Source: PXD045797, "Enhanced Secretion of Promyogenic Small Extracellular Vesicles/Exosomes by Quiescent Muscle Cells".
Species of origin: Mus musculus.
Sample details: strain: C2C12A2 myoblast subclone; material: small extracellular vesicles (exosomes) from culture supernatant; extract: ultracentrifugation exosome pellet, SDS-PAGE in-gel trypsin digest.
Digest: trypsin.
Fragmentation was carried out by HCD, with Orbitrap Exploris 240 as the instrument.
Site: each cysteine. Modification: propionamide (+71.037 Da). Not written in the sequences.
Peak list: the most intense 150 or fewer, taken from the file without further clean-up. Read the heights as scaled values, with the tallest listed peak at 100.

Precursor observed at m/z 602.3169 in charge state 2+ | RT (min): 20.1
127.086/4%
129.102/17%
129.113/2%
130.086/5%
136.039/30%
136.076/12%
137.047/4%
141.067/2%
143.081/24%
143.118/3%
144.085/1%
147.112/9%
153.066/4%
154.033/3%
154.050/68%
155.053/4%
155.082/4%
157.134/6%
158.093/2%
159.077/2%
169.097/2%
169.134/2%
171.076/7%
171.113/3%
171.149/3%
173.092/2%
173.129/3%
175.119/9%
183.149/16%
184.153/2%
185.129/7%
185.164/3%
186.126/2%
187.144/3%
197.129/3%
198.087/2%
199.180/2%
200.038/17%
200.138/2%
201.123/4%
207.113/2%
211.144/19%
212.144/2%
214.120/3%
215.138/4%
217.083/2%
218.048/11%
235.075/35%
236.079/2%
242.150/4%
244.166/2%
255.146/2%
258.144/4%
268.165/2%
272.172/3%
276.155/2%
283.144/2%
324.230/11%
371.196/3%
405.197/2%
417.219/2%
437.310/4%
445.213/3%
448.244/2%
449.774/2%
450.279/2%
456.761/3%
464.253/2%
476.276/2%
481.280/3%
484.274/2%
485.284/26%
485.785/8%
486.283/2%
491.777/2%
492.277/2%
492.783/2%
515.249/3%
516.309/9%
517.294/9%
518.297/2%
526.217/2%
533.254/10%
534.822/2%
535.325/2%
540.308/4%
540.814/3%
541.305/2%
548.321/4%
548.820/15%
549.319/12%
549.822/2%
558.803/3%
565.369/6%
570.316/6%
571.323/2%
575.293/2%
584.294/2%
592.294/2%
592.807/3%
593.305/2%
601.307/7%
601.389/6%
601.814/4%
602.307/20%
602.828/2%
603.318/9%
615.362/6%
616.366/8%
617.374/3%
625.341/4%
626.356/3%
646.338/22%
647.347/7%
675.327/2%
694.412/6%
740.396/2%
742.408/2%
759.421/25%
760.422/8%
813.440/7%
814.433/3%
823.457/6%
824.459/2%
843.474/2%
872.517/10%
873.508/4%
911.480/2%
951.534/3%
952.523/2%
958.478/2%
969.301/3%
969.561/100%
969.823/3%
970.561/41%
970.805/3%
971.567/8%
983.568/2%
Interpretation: SM[+15.9949]PLILQEEK (high)
Formula: C52H90N12O18S; Calculated monoisotopic mass: 1202.6217 Da; Error: -2.0 ppm; Bonds covered: 9 of 9; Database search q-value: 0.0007; From protein: Dystroglycan 1 (Dag1, Q62165)
Assignments:
- 129.10: y_1-H2O
- 130.09: y_1-NH3
- 147.11: y_1
- 171.08: b_2-CH4SO
- 235.08: b_2
- 236.08: b_2 isotope
- 258.14: y_2-H2O
- 276.16: y_2
- 324.23: internal-PLI
- 405.20: y_3
- 437.31: internal-PLIL
- 445.21: b_4
- 476.28: y_8-H2O 2+
- 484.27: internal-ILQE
- 485.28: y_8 2+
- 485.79: y_8 2+ isotope
- 486.28: y_8 2+ 2nd isotope
- 515.25: y_4-H2O
- 533.25: y_4
- 558.80: y_9 2+
- 565.37: internal-PLILQ
- 570.32: precursor-CH4SO 2+
- 646.34: y_5
- 647.35: y_5 isotope
- 694.41: internal-PLILQE
- 742.41: y_6-NH3
- 759.42: y_6
- 760.42: y_6 isotope
- 872.52: y_7
- 952.52: y_8-NH3
- 969.56: y_8
- 970.56: y_8 isotope
- 971.57: y_8 2nd isotope